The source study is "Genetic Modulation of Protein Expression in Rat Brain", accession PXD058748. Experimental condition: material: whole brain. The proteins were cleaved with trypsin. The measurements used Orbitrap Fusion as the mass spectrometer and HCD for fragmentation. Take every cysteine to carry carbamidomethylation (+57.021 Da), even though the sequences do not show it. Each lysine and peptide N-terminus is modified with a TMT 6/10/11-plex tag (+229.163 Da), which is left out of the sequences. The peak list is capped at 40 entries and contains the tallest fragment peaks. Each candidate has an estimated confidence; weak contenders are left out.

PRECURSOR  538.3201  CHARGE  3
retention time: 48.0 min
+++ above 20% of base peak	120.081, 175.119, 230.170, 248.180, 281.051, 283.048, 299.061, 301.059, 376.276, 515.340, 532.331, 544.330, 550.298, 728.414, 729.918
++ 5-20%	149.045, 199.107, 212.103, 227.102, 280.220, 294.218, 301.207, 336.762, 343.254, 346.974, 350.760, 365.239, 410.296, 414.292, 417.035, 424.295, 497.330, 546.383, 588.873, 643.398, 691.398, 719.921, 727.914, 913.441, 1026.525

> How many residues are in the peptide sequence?
It has 9 residues.

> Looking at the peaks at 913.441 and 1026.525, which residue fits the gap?
Gap 113.084: leucine or isoleucine (L/I), residue mass 113.084.

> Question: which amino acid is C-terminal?
R, that is, arginine.

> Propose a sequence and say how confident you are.
KLFTDLFDR - 0.99

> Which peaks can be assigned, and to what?
Imm-F: 120.081
y1: 175.119
cleaved tag: 230.170
b1^2+: 294.218
b2^2+: 350.760
b3^2+: 424.295
b5^2+: 532.331
y4: 550.298
b6^2+: 588.873
b8^2+: 719.921
y7: 913.441
y8: 1026.525

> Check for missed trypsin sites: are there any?
Yes, 1: after K1.

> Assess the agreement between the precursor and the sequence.
We calculate m/z 538.3203, so the error is -0.3 ppm.